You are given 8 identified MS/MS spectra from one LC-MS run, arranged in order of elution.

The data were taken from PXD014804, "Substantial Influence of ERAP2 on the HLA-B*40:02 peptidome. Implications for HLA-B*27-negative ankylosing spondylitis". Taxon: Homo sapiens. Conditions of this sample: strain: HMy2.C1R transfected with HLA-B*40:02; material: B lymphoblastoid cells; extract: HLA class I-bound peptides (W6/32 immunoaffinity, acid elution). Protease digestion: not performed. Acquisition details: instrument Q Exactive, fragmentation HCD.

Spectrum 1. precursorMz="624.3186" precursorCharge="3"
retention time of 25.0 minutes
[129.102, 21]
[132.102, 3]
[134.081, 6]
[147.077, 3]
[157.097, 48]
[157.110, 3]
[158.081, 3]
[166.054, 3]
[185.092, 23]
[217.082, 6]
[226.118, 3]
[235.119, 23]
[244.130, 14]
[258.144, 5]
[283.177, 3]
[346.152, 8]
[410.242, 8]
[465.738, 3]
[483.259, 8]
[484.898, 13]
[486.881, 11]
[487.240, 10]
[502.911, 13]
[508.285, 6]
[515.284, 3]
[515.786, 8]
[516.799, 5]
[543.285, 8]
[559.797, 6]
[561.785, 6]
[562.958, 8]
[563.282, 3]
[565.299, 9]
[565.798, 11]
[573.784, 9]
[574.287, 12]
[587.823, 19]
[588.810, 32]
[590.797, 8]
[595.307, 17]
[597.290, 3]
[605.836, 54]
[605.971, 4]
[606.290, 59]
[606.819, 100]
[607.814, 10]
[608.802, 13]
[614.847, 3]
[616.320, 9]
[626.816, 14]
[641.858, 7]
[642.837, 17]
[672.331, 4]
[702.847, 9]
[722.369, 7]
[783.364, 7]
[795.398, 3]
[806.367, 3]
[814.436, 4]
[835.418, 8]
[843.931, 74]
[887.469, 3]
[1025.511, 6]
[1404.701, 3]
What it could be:
1. SPPGKPQGPPQQEGNKPQ [very high]
Calculated mass: 1869.9333 Da; Matched intensity: 30%; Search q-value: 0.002
Peak assignments:
ion	m/z
y1 +Q	147.077
y2 +P	244.130
y5 +GNK	543.285
y6 +E	672.331
y9 +PQQ	1025.511
y10^2 +P	561.785
y13 +PQG	1404.701
y13^2	702.847
y15^2 +GK	795.398
y16^2 +P	843.931
y16^3	562.958
y17^3 +P	595.307
b2 +SP	185.092
y2-H2O	226.118
y7-NH3	783.364
y16-NH3^2	835.418
a2	157.097
internal PGK	283.177
internal PGKPQ	508.285

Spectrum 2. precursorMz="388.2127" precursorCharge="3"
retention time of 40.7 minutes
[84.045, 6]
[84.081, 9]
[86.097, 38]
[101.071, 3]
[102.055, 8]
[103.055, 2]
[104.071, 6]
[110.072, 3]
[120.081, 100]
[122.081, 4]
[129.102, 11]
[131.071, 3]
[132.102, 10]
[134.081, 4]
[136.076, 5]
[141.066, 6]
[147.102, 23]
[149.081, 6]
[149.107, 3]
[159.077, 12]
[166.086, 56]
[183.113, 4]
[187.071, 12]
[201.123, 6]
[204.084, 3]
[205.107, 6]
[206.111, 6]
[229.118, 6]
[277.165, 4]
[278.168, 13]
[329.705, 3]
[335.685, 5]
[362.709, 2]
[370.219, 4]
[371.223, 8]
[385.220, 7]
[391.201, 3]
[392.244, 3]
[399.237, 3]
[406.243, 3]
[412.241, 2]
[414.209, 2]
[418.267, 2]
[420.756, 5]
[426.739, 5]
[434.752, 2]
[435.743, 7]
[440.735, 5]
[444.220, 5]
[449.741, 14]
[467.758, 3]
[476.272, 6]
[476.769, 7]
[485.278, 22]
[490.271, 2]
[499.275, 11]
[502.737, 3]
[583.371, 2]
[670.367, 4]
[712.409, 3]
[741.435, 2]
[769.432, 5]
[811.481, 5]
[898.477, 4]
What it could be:
1. GEARKQVEVF [very high]
Calculated mass: 1161.6142 Da; Matched intensity: 51%; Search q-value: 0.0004
Peak assignments:
ion	m/z
y1 +F	166.086
b2 +GE	187.071
b4 +AR	414.209
b6 +KQ	670.367
b6^2	335.685
b7 +V	769.432
b7^2	385.220
b8 +E	898.477
b8^2	449.741
b9^2 +V	499.275
b8-H2O^2	440.735
b9-H2O^2	490.271
a2	159.077
a7	741.435
internal VE-CO	201.123
internal VE	229.118
imm(E-H2O)	84.045
imm(K-NH3)	84.081
imm(Q)	101.071
imm(E)	102.055
imm(F)	120.081

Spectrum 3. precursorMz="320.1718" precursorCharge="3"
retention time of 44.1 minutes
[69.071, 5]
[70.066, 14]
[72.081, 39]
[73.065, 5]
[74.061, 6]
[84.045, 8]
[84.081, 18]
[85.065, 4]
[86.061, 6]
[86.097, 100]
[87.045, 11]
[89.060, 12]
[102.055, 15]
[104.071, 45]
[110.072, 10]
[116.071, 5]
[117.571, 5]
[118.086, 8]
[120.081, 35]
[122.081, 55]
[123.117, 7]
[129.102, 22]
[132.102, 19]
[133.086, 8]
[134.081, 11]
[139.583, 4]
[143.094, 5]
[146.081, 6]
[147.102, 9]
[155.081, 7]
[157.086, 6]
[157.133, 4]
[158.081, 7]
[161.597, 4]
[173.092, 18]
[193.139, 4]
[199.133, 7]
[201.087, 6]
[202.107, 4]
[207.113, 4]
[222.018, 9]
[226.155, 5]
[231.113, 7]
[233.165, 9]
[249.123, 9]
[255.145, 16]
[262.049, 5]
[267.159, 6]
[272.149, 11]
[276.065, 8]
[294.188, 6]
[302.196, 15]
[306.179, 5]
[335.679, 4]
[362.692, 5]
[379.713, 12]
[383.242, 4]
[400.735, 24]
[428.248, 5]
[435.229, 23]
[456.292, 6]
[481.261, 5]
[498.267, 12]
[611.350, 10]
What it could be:
1. AEFLDKHV [very high]
Calculated mass: 957.4920 Da; Matched intensity: 43%; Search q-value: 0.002
Peak assignments:
ion	m/z
y1 +V	118.086
y2 +H	255.145
y3 +K	383.242
y4 +D	498.267
y5 +L	611.350
y5^2	306.179
y6^2 +F	379.713
b2 +AE	201.087
y7-H2O^2	435.229
a2	173.092
imm(V)	72.081
imm(E-H2O)	84.045
imm(K-NH3)	84.081
imm(L/I)	86.097
imm(E)	102.055
imm(H)	110.072
imm(F)	120.081

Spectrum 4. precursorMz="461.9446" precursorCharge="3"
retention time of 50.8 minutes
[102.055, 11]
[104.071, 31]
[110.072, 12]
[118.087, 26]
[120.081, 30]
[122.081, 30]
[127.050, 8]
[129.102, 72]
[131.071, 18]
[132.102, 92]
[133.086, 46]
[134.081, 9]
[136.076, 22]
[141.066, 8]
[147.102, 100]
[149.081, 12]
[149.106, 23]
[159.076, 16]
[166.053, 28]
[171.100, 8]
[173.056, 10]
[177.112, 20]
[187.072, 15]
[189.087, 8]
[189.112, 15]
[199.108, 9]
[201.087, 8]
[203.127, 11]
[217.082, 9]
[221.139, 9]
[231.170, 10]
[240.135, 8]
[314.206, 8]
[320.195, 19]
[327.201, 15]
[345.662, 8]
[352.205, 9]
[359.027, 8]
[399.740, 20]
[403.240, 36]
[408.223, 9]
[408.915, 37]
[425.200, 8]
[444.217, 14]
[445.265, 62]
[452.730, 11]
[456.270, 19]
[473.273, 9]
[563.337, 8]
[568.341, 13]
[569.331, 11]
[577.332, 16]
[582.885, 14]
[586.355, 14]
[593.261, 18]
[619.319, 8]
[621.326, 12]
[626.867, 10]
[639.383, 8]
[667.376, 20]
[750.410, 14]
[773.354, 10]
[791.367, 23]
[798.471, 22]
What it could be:
1. KESKLPGDKGLVL [high]
Calculated mass: 1382.8133 Da; Matched intensity: 20%; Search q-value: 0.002
Peak assignments:
ion	m/z
y1 +L	132.102
y2 +V	231.170
y8	798.471
y8^2	399.740
b4	473.273
b5 +L	586.355
b11^2	577.332
b12^2 +V	626.867
b2-H2O	240.135
b5-H2O	568.341
b5-NH3	569.331
parent-NH3^3	456.270
imm(E)	102.055

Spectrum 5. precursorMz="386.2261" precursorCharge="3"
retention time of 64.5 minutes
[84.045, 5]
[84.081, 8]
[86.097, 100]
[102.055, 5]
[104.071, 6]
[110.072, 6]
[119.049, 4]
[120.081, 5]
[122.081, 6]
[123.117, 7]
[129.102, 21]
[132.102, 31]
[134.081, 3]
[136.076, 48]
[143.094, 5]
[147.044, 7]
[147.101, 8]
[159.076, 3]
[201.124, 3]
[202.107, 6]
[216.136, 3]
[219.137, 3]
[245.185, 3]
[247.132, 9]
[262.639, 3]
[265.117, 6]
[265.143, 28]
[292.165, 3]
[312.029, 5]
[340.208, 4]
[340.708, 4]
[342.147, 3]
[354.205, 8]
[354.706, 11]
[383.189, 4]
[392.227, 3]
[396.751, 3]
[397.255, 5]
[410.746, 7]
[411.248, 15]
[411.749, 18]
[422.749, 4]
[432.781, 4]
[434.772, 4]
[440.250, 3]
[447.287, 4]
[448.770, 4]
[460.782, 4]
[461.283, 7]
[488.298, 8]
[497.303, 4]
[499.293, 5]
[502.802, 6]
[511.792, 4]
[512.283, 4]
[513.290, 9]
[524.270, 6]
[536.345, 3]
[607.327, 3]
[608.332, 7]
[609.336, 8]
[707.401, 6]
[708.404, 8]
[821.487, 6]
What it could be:
1. YESKLYKIL [very high]
Calculated mass: 1155.6540 Da; Matched intensity: 42%; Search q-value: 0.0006
Peak assignments:
ion	m/z
y1 +L	132.102
y2 +I	245.185
y4 +YK	536.345
y7^2 +SKL	432.781
y8^2 +E	497.303
b8^2	513.290
y8-H2O^2	488.298
a2	265.117
imm(E-H2O)	84.045
imm(K-NH3)	84.081
imm(L/I)	86.097
imm(E)	102.055
imm(Y)	136.076

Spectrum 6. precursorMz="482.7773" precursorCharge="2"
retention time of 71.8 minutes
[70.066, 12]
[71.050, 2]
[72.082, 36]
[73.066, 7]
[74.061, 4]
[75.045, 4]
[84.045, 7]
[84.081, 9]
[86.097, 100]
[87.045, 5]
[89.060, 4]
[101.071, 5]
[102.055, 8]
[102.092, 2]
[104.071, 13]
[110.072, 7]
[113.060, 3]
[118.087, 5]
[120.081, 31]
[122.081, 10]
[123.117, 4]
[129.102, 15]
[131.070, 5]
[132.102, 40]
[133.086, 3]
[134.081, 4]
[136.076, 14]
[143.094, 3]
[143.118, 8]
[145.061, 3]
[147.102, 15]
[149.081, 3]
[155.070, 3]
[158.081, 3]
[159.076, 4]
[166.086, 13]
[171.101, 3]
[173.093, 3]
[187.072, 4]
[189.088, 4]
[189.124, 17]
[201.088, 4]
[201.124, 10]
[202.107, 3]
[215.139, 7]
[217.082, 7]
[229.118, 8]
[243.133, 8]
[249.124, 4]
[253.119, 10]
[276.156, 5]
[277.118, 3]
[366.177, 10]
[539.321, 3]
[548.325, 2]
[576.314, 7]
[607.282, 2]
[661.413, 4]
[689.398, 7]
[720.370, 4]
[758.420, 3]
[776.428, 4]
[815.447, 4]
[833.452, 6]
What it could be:
1. VEHPLLSGL [very high]
Calculated mass: 963.5389 Da; Matched intensity: 52%; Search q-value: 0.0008
Peak assignments:
ion	m/z
y1 +L	132.102
y2 +G	189.124
y3 +S	276.156
b2 +VE	229.118
b3 +H	366.177
b5 +PL	576.314
b6 +L	689.398
b7 +S	776.428
b8 +G	833.452
b7-H2O	758.420
b8-H2O	815.447
a2	201.124
internal SG	145.061
imm(P)	70.066
imm(V)	72.082
imm(E-H2O)	84.045
imm(L/I)	86.097
imm(E)	102.055
imm(H)	110.072

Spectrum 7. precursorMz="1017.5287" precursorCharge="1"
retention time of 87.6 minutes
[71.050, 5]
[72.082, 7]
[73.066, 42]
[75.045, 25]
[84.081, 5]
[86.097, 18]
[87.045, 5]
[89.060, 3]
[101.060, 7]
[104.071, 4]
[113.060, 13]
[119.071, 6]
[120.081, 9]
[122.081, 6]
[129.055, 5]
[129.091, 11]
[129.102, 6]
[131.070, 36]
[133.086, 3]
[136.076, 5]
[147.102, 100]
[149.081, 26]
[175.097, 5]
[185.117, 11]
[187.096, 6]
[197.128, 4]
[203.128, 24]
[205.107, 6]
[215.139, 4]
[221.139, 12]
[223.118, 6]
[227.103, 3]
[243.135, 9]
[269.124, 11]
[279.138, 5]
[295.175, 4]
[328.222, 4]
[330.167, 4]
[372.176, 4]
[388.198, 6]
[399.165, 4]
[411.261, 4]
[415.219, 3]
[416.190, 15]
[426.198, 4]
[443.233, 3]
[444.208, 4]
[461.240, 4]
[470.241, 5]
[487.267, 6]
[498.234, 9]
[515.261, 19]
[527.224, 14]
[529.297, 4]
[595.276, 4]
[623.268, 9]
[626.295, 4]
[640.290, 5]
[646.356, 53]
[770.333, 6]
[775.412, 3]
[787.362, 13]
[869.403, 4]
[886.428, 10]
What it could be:
1. LEEPGNFVL [very high]
Calculated mass: 1016.5179 Da; Matched intensity: 29%; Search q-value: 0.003
Peak assignments:
ion	m/z
y6	646.356
b2 +LE	243.135
b3 +E	372.176
b6 +PGN	640.290
b7 +F	787.362
b8 +V	886.428
b6-NH3	623.268
b7-NH3	770.333
b8-NH3	869.403
a2	215.139
internal PGN	269.124
internal PGNF	416.190
internal PGNFV	515.261
imm(V)	72.082
imm(L/I)	86.097
imm(F)	120.081

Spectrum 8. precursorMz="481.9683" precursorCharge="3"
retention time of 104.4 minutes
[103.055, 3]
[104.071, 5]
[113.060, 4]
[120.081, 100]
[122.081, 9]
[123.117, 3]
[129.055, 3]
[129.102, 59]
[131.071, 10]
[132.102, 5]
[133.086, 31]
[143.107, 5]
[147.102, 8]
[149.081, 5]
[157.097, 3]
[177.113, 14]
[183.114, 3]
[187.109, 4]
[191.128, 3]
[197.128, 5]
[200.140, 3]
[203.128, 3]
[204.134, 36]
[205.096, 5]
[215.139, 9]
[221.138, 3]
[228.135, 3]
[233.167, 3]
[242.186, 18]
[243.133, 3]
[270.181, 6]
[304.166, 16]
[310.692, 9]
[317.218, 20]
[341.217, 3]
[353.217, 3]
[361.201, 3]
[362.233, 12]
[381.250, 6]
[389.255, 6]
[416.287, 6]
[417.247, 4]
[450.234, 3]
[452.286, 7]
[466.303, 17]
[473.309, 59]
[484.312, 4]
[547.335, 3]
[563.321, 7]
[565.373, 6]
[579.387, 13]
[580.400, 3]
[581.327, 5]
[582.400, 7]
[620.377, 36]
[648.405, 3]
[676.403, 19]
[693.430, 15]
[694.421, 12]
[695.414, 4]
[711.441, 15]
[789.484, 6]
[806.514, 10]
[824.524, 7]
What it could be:
1. EIKILNIFGVIKG [very high]
Calculated mass: 1442.8861 Da; Matched intensity: 69%; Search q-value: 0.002
Peak assignments:
ion	m/z
y2 +KG	204.134
y3 +I	317.218
y4 +V	416.287
y5 +G	473.309
y6 +F	620.377
y6^2	310.692
b2 +EI	243.133
b4 +KI	484.312
b6 +LN	711.441
b7 +I	824.524
y2-NH3	187.109
b3-H2O	353.217
b3-H2O^2	177.113
b4-H2O	466.303
b5-H2O	579.387
b6-H2O	693.430
b7-H2O	806.514
a2	215.139
internal GV-CO	129.102
internal GV	157.097
internal LN-CO	200.140
internal FG	205.096
internal LN	228.135
internal IK	242.186
internal GVI	270.181
internal FGV	304.166
internal ILN	341.217
internal IFGV	417.247
imm(F)	120.081